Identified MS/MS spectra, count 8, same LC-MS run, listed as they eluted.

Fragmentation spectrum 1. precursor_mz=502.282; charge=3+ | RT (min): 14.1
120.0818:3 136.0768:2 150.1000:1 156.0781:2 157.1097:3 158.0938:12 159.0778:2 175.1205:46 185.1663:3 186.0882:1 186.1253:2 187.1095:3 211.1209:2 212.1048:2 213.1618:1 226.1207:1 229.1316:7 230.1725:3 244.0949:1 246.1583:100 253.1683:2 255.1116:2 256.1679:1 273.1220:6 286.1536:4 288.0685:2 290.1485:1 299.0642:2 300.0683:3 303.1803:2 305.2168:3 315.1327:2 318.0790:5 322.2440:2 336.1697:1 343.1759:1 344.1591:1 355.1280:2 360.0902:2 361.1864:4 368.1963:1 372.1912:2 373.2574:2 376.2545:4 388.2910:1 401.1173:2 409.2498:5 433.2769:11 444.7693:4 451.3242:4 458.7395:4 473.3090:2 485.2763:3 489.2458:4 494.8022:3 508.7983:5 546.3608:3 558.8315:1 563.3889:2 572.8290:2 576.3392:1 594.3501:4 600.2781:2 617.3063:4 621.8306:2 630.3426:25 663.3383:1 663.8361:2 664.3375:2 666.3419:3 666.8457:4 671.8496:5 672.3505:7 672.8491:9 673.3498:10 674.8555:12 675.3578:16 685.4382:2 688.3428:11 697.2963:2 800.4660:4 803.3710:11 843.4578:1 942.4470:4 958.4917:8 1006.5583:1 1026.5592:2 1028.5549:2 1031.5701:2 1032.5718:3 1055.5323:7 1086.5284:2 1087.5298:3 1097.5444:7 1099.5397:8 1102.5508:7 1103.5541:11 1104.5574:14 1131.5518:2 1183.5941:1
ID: [+304.2071]-QLRDAQQDAR, almost certain
Matched intensity: 54%
Organism: Mus musculus
What each peak is:
* 157.1097 = y1-H2O
* 158.0938 = y1-NH3
* 175.1205 = y1
* 229.1316 = y2-NH3
* 244.0949 = int(QD)
* 246.1583 = y2
* 305.2168 = tag ion
* 315.1327 = int(DAQ)
* 343.1759 = y3-H2O
* 344.1591 = y3-NH3
* 361.1864 = y3
* 409.2498 = b4²⁺
* 433.2769 = b1
* 444.7693 = b5²⁺
* 489.2458 = y4
* 508.7983 = b6²⁺
* 546.3608 = b2
* 572.8290 = b7²⁺
* 600.2781 = y5-NH3
* 617.3063 = y5
* 621.8306 = b8-NH3²⁺
* 630.3426 = b8²⁺
* 685.4382 = b3-NH3
* 688.3428 = y6
* 800.4660 = b4-NH3
* 803.3710 = y7
* 942.4470 = y8-NH3
* 1055.5323 = y9-NH3

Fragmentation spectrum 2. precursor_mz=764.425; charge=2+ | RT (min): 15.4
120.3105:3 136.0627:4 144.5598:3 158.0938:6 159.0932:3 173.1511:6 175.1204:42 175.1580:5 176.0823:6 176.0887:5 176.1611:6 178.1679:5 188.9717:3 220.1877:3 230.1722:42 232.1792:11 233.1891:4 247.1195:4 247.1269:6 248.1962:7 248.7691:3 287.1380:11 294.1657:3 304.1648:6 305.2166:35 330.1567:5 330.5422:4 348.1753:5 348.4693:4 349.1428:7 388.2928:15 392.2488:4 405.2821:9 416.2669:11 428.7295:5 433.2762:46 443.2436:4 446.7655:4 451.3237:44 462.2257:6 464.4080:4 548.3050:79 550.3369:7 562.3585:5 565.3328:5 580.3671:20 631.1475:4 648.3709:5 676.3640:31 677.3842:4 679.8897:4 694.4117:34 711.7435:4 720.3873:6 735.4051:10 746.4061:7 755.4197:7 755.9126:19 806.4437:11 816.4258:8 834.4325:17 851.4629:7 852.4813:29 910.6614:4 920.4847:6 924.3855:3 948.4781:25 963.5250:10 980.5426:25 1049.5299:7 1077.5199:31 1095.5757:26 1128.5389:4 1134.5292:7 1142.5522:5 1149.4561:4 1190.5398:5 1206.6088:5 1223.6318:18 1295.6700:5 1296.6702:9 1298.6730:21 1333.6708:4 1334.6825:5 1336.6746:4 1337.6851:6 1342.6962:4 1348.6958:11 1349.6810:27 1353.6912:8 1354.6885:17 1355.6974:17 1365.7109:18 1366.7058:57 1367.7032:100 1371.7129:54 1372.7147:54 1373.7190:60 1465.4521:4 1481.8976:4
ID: [+304.2071]-QDQSANEK[+304.2071], almost certain
Matched intensity: 38%
Organism: Mus musculus
What each peak is:
* 287.1380 = int(QSA)
* 305.2166 = tag ion
* 405.2821 = a1
* 433.2762 = b1
* 451.3237 = y1
* 548.3050 = b2
* 562.3585 = y2-H2O
* 580.3671 = y2
* 648.3709 = a3
* 676.3640 = b3
* 677.3842 = y3-NH3
* 694.4117 = y3
* 755.4197 = prec-H2O²⁺
* 755.9126 = prec-NH3²⁺
* 806.4437 = a5
* 816.4258 = b5-H2O
* 834.4325 = b5
* 852.4813 = y5
* 920.4847 = a6
* 948.4781 = b6
* 980.5426 = y6
* 1049.5299 = a7
* 1077.5199 = b7
* 1095.5757 = y7

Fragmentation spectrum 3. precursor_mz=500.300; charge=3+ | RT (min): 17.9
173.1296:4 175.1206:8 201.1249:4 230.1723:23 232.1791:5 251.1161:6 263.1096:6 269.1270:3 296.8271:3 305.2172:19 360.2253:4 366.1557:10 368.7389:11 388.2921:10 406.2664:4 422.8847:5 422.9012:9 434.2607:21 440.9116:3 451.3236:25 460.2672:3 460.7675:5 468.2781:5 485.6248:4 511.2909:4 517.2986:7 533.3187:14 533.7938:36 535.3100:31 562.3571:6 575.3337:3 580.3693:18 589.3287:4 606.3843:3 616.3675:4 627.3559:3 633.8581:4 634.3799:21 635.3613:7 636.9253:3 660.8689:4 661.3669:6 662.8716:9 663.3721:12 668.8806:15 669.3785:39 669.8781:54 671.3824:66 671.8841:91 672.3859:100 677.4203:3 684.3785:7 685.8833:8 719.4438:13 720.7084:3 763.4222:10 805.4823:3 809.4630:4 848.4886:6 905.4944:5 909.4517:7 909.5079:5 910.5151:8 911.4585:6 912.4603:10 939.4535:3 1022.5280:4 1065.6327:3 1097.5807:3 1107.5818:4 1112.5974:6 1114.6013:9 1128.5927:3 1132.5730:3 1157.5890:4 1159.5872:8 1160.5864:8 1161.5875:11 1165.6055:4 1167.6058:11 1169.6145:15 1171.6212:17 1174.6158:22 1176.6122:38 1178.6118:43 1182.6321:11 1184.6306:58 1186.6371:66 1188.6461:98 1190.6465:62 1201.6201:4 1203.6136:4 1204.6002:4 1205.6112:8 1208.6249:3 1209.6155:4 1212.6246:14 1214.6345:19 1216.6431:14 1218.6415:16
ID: [+304.2071]-ETVEREK[+304.2071], highly likely
Matched intensity: 15%
Organism: Mus musculus
What each peak is:
* 305.2172 = tag ion
* 360.2253 = y3-NH3²⁺
* 368.7389 = y3²⁺
* 406.2664 = a1
* 434.2607 = b1
* 451.3236 = y1
* 460.2672 = b5²⁺
* 517.2986 = b2-H2O
* 533.3187 = y6²⁺
* 535.3100 = b2
* 562.3571 = y2-H2O
* 580.3693 = y2
* 606.3843 = a3
* 616.3675 = b3-H2O
* 634.3799 = b3
* 719.4438 = y3-NH3
* 763.4222 = b4
* 848.4886 = y4-NH3
* 1065.6327 = y6

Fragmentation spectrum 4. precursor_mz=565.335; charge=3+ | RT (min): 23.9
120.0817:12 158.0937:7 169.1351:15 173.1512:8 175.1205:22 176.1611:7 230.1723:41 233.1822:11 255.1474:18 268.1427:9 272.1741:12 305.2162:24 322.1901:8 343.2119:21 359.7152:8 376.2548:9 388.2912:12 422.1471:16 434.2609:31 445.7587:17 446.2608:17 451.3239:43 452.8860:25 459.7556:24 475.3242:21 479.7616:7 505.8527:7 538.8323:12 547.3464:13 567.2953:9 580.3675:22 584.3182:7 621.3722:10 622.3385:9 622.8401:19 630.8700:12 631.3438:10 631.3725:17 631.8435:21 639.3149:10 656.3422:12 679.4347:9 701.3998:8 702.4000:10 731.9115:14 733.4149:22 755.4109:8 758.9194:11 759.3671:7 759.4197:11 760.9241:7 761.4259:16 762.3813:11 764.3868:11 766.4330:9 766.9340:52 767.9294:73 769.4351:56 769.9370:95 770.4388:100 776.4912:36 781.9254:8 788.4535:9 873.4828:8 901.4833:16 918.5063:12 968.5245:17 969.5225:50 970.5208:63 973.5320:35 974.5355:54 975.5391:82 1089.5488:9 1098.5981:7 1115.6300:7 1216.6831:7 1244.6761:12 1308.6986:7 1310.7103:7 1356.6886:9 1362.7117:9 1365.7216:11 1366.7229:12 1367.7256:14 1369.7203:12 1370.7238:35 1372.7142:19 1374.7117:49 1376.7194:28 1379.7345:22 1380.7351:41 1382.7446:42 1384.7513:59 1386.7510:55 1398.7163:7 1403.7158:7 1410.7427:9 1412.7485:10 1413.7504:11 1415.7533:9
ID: [+304.2071]-EQRAEPVEK[+304.2071], highly likely
Matched intensity: 13%
Organism: Mus musculus
What each peak is:
* 305.2162 = tag ion
* 359.7152 = b3²⁺
* 434.2609 = b1
* 451.3239 = y1
* 459.7556 = b5²⁺
* 580.3675 = y2
* 622.3385 = b8²⁺
* 630.8700 = y8²⁺
* 631.3725 = y8²⁺ 13C
* 679.4347 = y3
* 701.3998 = b3-NH3
* 776.4912 = y4
* 901.4833 = b5-NH3
* 918.5063 = b5

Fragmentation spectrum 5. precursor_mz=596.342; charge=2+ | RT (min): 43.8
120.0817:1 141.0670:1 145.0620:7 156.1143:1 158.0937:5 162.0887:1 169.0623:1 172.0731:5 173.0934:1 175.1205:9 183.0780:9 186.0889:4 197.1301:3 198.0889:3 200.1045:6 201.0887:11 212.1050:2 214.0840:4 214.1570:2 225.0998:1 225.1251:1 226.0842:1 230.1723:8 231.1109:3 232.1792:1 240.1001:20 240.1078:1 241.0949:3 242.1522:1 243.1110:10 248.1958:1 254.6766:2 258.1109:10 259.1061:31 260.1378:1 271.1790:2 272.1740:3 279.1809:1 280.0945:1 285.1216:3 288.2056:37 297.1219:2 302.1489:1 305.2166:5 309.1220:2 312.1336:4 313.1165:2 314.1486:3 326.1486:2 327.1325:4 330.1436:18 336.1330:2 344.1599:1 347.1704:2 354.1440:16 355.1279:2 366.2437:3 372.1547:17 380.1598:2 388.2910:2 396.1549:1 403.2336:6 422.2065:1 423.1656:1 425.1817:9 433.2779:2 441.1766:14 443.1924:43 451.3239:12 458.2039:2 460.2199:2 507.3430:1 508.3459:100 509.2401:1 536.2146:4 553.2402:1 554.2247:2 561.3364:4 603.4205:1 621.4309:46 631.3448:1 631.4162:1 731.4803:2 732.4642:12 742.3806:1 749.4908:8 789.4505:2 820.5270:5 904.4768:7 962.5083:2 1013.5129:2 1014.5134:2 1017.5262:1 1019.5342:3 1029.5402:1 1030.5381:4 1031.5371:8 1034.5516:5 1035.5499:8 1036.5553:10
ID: [+42.0106]-ASGNAQIGK[+304.2071], almost certain
Matched intensity: 66%
Organism: Mus musculus
What each peak is:
* 145.0620 = int(SG)
* 158.0937 = int(NA-CO)
* 172.0731 = int(GN)
* 173.0934 = a2
* 183.0780 = b2-H2O
* 186.0889 = int(NA)
* 200.1045 = int(AQ)
* 201.0887 = b2
* 214.1570 = int(QI-CO)
* 240.1001 = b3-H2O
* 241.0949 = int(SGN-H2O)
* 242.1522 = int(QI)
* 243.1110 = int(GNA)
* 258.1109 = b3
* 259.1061 = int(SGN)
* 305.2166 = tag ion
* 314.1486 = int(NAQ)
* 330.1436 = int(SGNA)
* 344.1599 = a4
* 354.1440 = b4-H2O
* 355.1279 = b4-NH3
* 372.1547 = b4
* 425.1817 = b5-H2O
* 443.1924 = b5
* 451.3239 = y1
* 508.3459 = y2
* 553.2402 = b6-H2O
* 554.2247 = b6-NH3
* 603.4205 = y3-H2O
* 621.4309 = y3
* 731.4803 = y4-H2O
* 732.4642 = y4-NH3
* 749.4908 = y4
* 820.5270 = y5
Probably mixed in: [+304.2071]-QQLDDLR [z=2] - y1 175.1205, y2 288.2056, y3 403.2336, b2 561.3364, y5 631.3448, b4 789.4505, b5 904.4768

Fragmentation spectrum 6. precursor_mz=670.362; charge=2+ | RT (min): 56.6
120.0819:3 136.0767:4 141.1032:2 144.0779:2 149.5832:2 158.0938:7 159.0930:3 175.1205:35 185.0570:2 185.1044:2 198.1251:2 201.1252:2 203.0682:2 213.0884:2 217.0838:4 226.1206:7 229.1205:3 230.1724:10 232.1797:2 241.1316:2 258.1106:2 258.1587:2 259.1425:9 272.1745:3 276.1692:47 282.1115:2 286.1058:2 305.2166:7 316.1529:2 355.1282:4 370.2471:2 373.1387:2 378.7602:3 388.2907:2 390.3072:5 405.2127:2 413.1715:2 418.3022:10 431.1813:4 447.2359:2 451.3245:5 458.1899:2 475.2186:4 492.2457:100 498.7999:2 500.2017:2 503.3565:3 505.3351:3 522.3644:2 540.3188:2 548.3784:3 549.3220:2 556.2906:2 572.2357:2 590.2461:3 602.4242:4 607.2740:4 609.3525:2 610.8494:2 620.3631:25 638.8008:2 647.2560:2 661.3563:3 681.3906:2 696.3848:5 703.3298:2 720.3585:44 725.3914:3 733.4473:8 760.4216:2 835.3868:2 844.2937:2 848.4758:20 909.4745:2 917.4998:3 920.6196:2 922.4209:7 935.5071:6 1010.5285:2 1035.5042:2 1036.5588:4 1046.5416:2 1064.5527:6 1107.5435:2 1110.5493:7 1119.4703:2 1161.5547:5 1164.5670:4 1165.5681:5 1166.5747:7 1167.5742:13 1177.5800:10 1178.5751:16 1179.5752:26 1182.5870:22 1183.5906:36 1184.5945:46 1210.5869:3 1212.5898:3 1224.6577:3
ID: [+304.2071]-LSDLDSETR, almost certain
Matched intensity: 54%
Organism: Mus musculus
What each peak is:
* 158.0938 = y1-NH3
* 175.1205 = y1
* 185.0570 = int(SD-H2O)
* 201.1252 = int(DL-CO)
* 203.0682 = int(SD)
* 217.0838 = int(SE)
* 229.1205 = int(DL)
* 258.1587 = y2-H2O
* 259.1425 = y2-NH3
* 276.1692 = y2
* 305.2166 = tag ion
* 316.1529 = int(SDL)
* 390.3072 = a1
* 405.2127 = y3
* 418.3022 = b1
* 431.1813 = int(SDLD)
* 475.2186 = y4-NH3
* 492.2457 = y4
* 505.3351 = b2
* 590.2461 = y5-NH3
* 607.2740 = y5
* 620.3631 = b3
* 661.3563 = prec-H2O²⁺
* 703.3298 = y6-NH3
* 720.3585 = y6
* 733.4473 = b4
* 835.3868 = y7
* 848.4758 = b5
* 917.4998 = b6-H2O
* 922.4209 = y8
* 935.5071 = b6
* 1036.5588 = a7
* 1046.5416 = b7-H2O
* 1064.5527 = b7

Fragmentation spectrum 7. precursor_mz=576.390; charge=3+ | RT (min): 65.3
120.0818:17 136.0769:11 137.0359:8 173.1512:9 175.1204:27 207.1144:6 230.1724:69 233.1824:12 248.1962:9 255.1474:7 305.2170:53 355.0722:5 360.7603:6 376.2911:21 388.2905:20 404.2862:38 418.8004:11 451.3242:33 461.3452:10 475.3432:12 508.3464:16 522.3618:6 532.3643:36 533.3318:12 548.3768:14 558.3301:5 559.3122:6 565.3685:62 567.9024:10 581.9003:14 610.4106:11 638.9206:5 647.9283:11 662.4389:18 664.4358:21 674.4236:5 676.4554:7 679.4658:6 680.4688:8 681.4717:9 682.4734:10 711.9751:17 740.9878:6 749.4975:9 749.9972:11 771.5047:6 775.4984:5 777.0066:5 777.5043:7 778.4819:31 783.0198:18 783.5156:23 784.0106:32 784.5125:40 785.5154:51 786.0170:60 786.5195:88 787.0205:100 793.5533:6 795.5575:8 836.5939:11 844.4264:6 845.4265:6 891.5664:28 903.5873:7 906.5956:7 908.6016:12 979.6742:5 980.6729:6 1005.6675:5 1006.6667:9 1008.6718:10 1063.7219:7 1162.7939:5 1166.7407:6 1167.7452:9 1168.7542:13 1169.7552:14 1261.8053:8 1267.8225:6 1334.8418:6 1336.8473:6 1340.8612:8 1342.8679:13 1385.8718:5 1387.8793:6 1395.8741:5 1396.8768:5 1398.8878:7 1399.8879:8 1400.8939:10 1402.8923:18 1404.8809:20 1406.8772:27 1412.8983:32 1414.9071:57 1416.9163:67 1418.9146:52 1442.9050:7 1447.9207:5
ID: [+304.2071]-VK[+304.2071]LNVGGK[+304.2071], almost certain
Matched intensity: 25%
Organism: Mus musculus
What each peak is:
* 305.2170 = tag ion
* 376.2911 = a1
* 404.2862 = b1
* 418.8004 = b2²⁺
* 451.3242 = y1
* 475.3432 = b3²⁺
* 508.3464 = y2
* 532.3643 = b4²⁺
* 565.3685 = y3
* 581.9003 = b5²⁺
* 610.4106 = b6²⁺
* 638.9206 = b7²⁺
* 662.4389 = y7²⁺
* 664.4358 = y4
* 778.4819 = y5
* 836.5939 = b2
* 891.5664 = y6
* 1063.7219 = b4
* 1162.7939 = b5

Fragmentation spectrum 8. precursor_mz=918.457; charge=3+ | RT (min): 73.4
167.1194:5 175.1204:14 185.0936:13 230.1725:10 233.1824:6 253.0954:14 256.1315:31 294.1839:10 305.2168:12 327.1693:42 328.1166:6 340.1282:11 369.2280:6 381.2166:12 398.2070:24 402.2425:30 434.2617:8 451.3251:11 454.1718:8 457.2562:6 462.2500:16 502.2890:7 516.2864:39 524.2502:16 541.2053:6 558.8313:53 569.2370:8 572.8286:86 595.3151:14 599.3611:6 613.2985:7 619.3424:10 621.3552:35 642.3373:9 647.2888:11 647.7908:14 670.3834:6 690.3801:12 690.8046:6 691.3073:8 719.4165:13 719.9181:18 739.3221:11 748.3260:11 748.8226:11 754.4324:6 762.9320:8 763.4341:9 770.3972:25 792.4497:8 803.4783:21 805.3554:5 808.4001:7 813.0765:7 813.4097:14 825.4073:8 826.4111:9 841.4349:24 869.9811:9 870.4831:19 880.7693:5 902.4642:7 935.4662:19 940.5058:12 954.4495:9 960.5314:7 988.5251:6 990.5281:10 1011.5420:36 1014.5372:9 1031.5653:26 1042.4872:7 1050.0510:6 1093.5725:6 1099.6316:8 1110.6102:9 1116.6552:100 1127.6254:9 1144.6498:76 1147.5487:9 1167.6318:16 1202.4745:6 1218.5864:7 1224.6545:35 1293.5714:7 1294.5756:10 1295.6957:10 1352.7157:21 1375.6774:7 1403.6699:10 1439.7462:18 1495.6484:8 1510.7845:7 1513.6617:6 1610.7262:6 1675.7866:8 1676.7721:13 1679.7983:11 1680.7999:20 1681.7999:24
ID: [+304.2071]-RLNDNGGLPPVSVDTEESHDSNP, highly likely
Matched intensity: 40%
Organism: Mus musculus
What each peak is:
* 294.1839 = int(PPV)
* 305.2168 = tag ion
* 340.1282 = int(SHD)
* 381.2166 = int(PPVS)
* 402.2425 = b4²⁺
* 454.1718 = int(HDSN)
* 516.2864 = b7²⁺
* 569.2370 = y5
* 572.8286 = b8²⁺
* 595.3151 = int(PPVSVD)
* 621.3552 = b9²⁺
* 719.4165 = b11²⁺
* 719.9181 = b11²⁺ 13C
* 748.3260 = y14-NH3²⁺
* 748.8226 = y14-NH3²⁺ 13C
* 762.9320 = b12²⁺
* 763.4341 = b12²⁺ 13C
* 803.4783 = b4
* 805.3554 = y15²⁺
* 869.9811 = b14²⁺
* 870.4831 = b14²⁺ 13C
* 1014.5372 = b7-NH3
* 1031.5653 = b7
* 1116.6552 = a8
* 1127.6254 = b8-NH3
* 1144.6498 = b8

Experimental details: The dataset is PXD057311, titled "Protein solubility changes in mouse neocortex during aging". The sample was prepared from Mus musculus. Neocortex tissue fractions run on short gels, in-gel trypsin digestion, TMT 18-plex labelling, pooling, basic pH reverse phase fractionation, nano C18 LC-MS/MS (90 min gradient) in data-dependent HCD mode on an Orbitrap. Sample conditions: run type: fraction series; material: neocortex; fraction: basic pH fraction 42. The sample was digested using trypsin. Spectra from Orbitrap Exploris 480, fragmentation method HCD.